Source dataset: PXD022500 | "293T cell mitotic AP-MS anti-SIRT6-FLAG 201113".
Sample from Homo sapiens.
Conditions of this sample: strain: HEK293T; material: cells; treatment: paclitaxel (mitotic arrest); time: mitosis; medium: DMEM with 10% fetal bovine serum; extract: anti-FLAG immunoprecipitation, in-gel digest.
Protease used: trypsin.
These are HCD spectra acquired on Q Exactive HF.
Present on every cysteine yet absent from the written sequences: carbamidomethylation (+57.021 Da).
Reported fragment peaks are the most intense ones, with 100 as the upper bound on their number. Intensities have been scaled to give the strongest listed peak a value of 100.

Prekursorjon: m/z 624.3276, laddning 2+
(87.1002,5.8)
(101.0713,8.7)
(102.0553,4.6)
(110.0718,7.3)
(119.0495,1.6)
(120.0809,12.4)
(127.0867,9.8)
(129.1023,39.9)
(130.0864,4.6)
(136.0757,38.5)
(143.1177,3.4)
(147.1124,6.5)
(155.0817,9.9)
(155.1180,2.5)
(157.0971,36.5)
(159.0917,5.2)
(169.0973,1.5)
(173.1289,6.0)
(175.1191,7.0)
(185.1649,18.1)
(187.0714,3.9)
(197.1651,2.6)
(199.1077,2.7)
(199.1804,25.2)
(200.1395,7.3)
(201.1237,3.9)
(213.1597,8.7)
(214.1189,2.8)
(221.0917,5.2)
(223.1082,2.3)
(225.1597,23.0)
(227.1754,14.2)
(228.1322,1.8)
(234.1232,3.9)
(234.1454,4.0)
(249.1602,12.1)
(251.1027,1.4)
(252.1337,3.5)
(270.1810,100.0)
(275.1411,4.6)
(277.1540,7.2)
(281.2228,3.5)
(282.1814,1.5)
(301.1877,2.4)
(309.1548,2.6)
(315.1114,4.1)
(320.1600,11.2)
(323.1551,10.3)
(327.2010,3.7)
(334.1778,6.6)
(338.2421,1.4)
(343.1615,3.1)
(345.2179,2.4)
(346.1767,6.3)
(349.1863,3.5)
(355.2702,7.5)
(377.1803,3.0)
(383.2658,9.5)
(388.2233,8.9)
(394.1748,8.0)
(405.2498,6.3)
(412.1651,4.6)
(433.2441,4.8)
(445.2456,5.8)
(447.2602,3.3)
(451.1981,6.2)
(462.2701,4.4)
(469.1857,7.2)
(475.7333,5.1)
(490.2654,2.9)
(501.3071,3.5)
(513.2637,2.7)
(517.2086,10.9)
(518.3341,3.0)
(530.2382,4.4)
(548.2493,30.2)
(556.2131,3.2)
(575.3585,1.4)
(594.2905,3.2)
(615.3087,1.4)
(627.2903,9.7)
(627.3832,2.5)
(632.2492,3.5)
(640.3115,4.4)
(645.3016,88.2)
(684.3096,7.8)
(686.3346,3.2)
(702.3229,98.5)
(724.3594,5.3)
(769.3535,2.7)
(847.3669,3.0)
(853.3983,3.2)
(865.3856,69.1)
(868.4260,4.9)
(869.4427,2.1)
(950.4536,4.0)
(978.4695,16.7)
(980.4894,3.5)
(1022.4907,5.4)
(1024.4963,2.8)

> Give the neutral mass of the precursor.
The m/z less the proton mass (1.00728), all multiplied by 2, is 1246.641 Da.

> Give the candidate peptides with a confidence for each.
GVLLYGPPGCSK (confidence 0.99)

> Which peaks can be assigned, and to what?
127.0867 internal GP-CO
129.1023 a2+
130.0864 y1-NH3+
136.0757 imm Y
147.1124 y1+
155.0817 internal GP
157.0971 b2+
185.1649 internal VL-CO
199.1804 internal LL-CO
213.1597 internal VL
221.0917 internal YG
227.1754 internal LL
234.1454 y2+
249.1602 internal LY-CO
252.1337 internal GPP
270.1810 b3+
277.1540 internal LY
309.1548 internal GPPG
315.1114 internal PGC
323.1551 y6++
334.1778 internal LYG
355.2702 a4+
383.2658 b4+
394.1748 y3+
412.1651 internal PPGC
447.2602 internal LLYG
451.1981 y4+
530.2382 y5-H2O+
548.2493 y5+
627.2903 y6-H2O+
645.3016 y6+
684.3096 y7-H2O+
702.3229 y7+
865.3856 y8+
978.4695 y9+

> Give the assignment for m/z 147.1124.
m/z 147.1124 is assigned as y1+, that is, the last residue (K), charge 1+.

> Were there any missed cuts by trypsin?
It has none.

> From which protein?
ATPase family gene 2 protein homolog A (AFG2A, Q8NB90), residues 663 to 674.

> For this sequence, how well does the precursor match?
Using the theoretical m/z of 624.3263, one obtains an error of +2.1 ppm.